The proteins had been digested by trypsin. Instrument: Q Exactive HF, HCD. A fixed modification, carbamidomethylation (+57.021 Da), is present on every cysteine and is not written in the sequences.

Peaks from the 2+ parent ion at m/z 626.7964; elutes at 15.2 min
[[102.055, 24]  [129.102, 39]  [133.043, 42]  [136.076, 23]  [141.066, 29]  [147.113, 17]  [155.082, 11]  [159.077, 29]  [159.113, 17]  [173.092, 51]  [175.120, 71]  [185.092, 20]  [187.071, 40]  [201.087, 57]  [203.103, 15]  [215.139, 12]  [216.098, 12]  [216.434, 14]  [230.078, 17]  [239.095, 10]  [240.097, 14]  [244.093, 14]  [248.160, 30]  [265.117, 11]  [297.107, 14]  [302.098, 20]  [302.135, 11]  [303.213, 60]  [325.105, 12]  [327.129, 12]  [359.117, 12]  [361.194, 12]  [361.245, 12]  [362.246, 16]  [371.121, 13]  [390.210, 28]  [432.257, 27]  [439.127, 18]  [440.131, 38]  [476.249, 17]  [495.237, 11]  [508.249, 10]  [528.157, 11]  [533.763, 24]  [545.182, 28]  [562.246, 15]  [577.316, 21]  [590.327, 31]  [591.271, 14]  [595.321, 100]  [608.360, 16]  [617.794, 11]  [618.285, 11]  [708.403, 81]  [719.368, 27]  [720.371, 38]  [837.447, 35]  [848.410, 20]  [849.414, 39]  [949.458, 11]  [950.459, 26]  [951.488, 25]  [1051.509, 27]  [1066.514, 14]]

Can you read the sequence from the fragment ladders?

With m/z 626.7964 and charge 2+, the precursor has a neutral mass of 1251.578 Da.

Starting from water plus a proton (19.018), the y series reads from the C-terminus:
y1 175.120: +156.102 = R
y2 303.213: +128.093 = K
y3 432.257: +129.044 = E
y4 595.321: +163.064 = Y
y5 708.403: +113.082 = L/I
y6 837.447: +129.044 = E
y7 951.488: +114.041 = N
y8 1066.514: +115.026 = D
From the final y ion to the whole peptide (MH+): 186.07 = a gap (could be W, or A + D, or E + G, in either order)

Start at 1.007 (a proton) and follow the b series from the N-terminus:
b ion 187.071: +186.064 = a gap (could be W, or A + D, or E + G, in either order)
b ion 302.098: +115.027 = D
b ion 545.182: +243.084 = a gap (could be D + Q, or E + N, or G + W, in either order)

From these steps alone: (186.064 Da)DNELYEKR. L = Leu or Ile.

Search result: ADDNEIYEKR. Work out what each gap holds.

AD weighs 186.064, for the gap of 186.064.
Total: 1251.573 Da calculated, 1251.578 Da from the precursor.

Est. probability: 0.99
Assignments: 102.055 (imm(E)); 136.076 (imm(Y)); 159.077 (a2); 175.120 (y1); 187.071 (b2); 216.098 (internal NE-CO); 230.078 (internal DN); 244.093 (internal NE); 302.098 (b3); 303.213 (y2); 359.117 (internal DNE); 432.257 (y3); 476.249 (y7 2+); 528.157 (b5-NH3); 533.763 (y8 2+); 545.182 (b5); 577.316 (y4-H2O); 591.271 (y9 2+); 595.321 (y4); 617.794 (prec-H2O 2+); 618.285 (prec-NH3 2+); 708.403 (y5); 837.447 (y6); 951.488 (y7); 1066.514 (y8)
Another precursor seems to contribute: AETTEESISQR, charge 2, m/z 625.80; its peaks: 201.087 (b2); 302.135 (b3); 390.210 (y3); 590.327 (y5); 719.368 (y6); 848.410 (y7); 949.458 (y8)